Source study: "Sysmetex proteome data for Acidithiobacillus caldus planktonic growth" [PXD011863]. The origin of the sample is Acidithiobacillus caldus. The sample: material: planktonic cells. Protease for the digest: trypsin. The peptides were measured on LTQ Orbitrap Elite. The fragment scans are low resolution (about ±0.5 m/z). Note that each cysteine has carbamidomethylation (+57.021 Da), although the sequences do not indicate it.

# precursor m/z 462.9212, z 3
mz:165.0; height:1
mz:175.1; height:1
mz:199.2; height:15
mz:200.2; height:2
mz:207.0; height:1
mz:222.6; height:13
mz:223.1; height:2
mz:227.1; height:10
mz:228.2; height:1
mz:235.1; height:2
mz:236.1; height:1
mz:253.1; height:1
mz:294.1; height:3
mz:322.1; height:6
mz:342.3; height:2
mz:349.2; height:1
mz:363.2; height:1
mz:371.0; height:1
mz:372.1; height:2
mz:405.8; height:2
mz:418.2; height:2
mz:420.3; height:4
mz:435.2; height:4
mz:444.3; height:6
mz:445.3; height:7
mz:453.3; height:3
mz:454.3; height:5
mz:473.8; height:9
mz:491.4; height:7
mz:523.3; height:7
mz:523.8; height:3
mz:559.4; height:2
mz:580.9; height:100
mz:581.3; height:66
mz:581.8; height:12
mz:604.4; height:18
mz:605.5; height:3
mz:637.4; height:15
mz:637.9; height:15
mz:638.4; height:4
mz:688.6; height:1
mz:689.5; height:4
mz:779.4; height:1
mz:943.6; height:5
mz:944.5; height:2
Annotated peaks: y9++ (580.9); b5 (604.4); y10++ (637.4); a2 (199.2); y3++ (222.6); b2 (227.1); y7++ (473.8); y8++ (523.3); y3 (444.3); b8 (943.6); b5 13C (605.5); b8 13C (944.5)
Likeliest peptide: IIDVYHSDLRR [0.99]
Modified residues: none
Mass error: +0.2 ppm
Backbone bonds with an ion: 6 of 10
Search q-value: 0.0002
Neutral mass: 1385.742 Da